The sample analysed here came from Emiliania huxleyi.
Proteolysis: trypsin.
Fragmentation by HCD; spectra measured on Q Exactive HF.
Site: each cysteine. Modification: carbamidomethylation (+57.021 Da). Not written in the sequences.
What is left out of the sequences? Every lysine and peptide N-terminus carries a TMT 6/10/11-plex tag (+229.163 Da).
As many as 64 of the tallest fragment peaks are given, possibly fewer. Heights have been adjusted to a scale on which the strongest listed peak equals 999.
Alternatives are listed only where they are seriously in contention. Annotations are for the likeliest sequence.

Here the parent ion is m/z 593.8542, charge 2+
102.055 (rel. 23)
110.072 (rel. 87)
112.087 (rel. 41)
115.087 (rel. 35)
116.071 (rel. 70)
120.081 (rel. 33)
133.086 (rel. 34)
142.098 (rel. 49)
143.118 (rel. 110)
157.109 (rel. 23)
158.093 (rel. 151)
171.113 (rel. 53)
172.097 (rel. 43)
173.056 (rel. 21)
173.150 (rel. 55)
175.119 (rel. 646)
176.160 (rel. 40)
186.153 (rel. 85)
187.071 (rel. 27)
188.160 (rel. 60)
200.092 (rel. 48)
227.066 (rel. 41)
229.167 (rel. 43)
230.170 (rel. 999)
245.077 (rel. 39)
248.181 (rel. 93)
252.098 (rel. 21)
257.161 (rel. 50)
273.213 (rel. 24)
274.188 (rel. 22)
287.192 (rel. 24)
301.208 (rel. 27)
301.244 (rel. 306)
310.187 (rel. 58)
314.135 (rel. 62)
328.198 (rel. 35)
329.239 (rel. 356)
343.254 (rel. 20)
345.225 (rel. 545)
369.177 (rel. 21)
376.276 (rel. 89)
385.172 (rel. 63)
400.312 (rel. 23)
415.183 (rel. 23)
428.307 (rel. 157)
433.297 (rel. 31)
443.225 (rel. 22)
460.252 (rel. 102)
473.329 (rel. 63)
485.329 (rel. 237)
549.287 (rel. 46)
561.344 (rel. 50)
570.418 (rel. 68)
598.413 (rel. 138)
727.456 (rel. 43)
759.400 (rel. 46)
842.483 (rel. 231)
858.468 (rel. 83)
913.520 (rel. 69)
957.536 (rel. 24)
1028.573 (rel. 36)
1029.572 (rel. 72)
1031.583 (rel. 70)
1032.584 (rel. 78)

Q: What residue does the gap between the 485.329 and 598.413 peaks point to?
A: The match is leucine or isoleucine (L/I): gap 113.084, residue mass 113.084.

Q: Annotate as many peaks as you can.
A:
- E immonium, 102.055
- R-NH3 immonium, 112.087
- internal GI-CO, 143.118
- y1-H2O, 157.109
- y1-NH3, 158.093
- internal GI, 171.113
- y1, 175.119
- internal DA, 187.071
- internal ED-H2O, 227.066
- tag ion, 230.170
- internal ED, 245.077
- y2-NH3, 257.161
- y2, 274.188
- a1, 301.244
- y3-NH3, 328.198
- b1, 329.239
- y3, 345.225
- a2, 400.312
- internal GIED, 415.183
- b2, 428.307
- y4-NH3, 443.225
- y4, 460.252
- b3, 485.329
- a4, 570.418
- b4, 598.413
- b5, 727.456
- y7, 759.400
- b6, 842.483
- y8, 858.468
- b7, 913.520

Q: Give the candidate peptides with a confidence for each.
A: VVGIEDAVR (very strong, 99%)

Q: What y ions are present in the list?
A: y1, y2, y3, y4, y7 and y8.

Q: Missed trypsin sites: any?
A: Count: 0.

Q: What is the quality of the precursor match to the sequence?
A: Since the calculated m/z is 593.8533, the error works out to +1.5 ppm.

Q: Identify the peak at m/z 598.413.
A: m/z 598.413 is assigned as b4, that is, the first 4 residues (VVGI), charge 1+.